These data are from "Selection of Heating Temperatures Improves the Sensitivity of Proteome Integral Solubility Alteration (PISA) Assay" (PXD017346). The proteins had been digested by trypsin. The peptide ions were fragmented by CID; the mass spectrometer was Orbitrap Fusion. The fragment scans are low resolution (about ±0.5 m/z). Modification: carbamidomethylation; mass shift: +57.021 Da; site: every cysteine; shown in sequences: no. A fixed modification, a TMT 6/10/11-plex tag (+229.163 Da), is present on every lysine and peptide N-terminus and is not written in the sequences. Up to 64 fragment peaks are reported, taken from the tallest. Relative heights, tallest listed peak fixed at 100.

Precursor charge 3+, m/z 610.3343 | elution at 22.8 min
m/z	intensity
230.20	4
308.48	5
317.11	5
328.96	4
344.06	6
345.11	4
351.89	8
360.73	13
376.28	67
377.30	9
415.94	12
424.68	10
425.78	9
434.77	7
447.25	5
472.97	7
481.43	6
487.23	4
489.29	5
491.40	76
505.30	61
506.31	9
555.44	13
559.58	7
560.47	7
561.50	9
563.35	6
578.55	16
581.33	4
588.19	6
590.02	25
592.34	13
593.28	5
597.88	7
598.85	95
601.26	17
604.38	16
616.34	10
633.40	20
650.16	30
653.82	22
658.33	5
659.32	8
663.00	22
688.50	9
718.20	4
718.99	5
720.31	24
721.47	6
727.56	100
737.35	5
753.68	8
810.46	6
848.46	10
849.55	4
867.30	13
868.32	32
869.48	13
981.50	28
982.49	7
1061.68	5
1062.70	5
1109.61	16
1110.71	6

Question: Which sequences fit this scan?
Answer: YGISSMIQSQEK (prob. 99%)

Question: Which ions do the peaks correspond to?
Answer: y4 2+ 360.73 | y1 376.28 | y1 M+1 377.30 | y5 2+ 424.68 | b6 2+ 434.77 | y6 2+ 481.43 | y2-H2O 487.23 | b7 2+ 491.40 | y2 505.30 | y2 M+1 506.31 | b8 2+ 555.44 | b3 563.35 | y8-H2O 2+ 581.33 | b9-H2O 2+ or y8 2+ 590.02 | b9 2+ 598.85 | p-H2O 3+ 604.38 | y3-NH3 616.34 | y3 633.40 | b4 650.16 | b10-H2O 2+ 653.82 | b10 2+ 663.00 | y4 720.31 | y4 M+1 721.47 | b11 2+ 727.56 | b5 737.35 | y5 848.46 | y5 M+1 849.55 | b6 868.32 | b6 M+1 869.48 | b7 981.50 | b7 M+1 982.49 | b8 1109.61 | b8 M+1 1110.71

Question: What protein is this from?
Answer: Aspartate--tRNA ligase, cytoplasmic (DARS1, P14868), residues 29 to 40.